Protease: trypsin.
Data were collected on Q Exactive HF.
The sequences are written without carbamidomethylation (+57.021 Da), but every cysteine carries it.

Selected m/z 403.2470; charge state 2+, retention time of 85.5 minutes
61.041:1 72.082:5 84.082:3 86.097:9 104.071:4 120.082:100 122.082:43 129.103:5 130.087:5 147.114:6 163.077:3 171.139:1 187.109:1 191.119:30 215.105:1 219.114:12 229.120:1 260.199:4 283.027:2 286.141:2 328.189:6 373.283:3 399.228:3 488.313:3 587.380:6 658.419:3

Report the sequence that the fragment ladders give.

The 2+ precursor ion, m/z 403.2470, has neutral mass 804.479 Da.

With water plus a proton (19.018) as the starting point, the y ladder from the C-terminus reads:
y1 147.114: +128.096 = K
y2 260.199: +113.085 = L/I
y3 373.283: +113.084 = L/I
y4 488.313: +115.030 = D
y5 587.380: +99.067 = V
y6 658.419: +71.039 = A
Taking the last y ion from MH+ leaves 147.07 = F

The peptide comes out as FAVDLIK, calculated mass 804.475 Da. Telling L from I takes more than these masses.

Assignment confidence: near certain
Identified fragments: {"y1": 147.114, "y2": 260.199, "y3": 373.283, "y4": 488.313, "y5": 587.380, "y6": 658.419, "b2": 219.114, "y1-H2O": 129.103, "y1-NH3": 130.087, "a2": 191.119, "internal VD-CO": 187.109, "internal VD": 215.105, "internal DL": 229.120, "internal AVD": 286.141, "internal VDL": 328.189, "internal AVDL": 399.228, "imm. V": 72.082, "imm. K-NH3": 84.082, "imm. L/I": 86.097, "imm. F": 120.082}